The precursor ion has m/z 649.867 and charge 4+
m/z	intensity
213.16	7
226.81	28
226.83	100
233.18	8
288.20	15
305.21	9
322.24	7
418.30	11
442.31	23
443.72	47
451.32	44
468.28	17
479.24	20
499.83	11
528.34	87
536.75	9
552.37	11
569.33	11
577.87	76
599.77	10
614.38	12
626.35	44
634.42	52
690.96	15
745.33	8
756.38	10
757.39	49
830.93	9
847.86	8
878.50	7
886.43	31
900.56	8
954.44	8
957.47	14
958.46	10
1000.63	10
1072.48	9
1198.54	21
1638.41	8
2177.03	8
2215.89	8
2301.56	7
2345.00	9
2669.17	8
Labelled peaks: {"internal-LV": 213.16, "cleaved tag": 305.21, "y2++": 442.31, "y1+": 451.32, "b1+": 468.28, "y3++": 499.83, "y4++": 528.34, "b2+": 569.33, "y5++": 577.87, "b3+": 626.35, "y6++": 634.42, "y7++": 690.96, "b4+": 757.39, "b5+": 886.43, "b6+": 957.47, "b9-H2O+": 1198.54}
Peptide matches:
- (+304.21)-YTGMEADGSLLVGDK(+304.21)K(+304.21) (very high, 99%)
Mods: a TMTpro tag on the N-terminus, a TMTpro tag on K15 and a TMTpro tag on K16
Calculated mass: 2595.4400 Da
Backbone bonds with an ion: 13 of 15
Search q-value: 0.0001
Protein: Biotin--synthetase (birA, Q6MJL2)
Organism: Bdellovibrio bacteriovorus
Stretches of unproven order: D7-S9

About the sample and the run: Sample organism: Bdellovibrio bacteriovorus HD100. Sample details: strain: HD100 and K-12 MG1655; material: cell pellet; genotype: wild type; medium: Ca/HEPES buffer. Proteolytic enzyme: trypsin. Instrument = Orbitrap Fusion Lumos.